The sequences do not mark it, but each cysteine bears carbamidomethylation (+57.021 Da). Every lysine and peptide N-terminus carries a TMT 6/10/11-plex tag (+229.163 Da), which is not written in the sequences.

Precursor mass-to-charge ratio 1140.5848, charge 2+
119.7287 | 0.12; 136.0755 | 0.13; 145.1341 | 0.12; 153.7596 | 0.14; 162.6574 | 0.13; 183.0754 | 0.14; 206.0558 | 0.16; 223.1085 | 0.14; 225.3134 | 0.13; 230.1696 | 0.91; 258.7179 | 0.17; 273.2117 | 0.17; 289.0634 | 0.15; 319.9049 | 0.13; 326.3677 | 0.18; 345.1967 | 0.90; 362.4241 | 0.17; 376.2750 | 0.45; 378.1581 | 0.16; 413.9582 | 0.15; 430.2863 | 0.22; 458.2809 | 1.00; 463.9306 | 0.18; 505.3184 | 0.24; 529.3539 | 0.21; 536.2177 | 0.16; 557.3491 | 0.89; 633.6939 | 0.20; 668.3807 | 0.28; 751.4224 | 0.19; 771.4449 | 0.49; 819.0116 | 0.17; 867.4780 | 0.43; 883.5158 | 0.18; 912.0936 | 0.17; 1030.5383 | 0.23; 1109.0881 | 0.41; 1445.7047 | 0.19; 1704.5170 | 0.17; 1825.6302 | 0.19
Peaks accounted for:
458.2809  b(2)
230.1696  cleaved tag
345.1967  b(1)
557.3491  b(3)
771.4449  b(5)
376.2750  y(1)
867.4780  y(5)
668.3807  y(3)
505.3184  y(2)
1030.5383  y(6)
430.2863  a(2)
529.3539  a(3)
136.0755  imm. Y
Suggested sequence: DLVVDM(+15.99)GQFYAQYEK
Reliability: high, 99%
Theoretical neutral mass: 2279.1550 Da
Share of listed intensity explained: 58%
Bond coverage: 9 of 14
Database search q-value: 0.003
Order not fixed by the main ion series: V4-D5, M6-F9, A11-Q12

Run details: Digestion enzyme: trypsin. Instrument used: Orbitrap Fusion Lumos.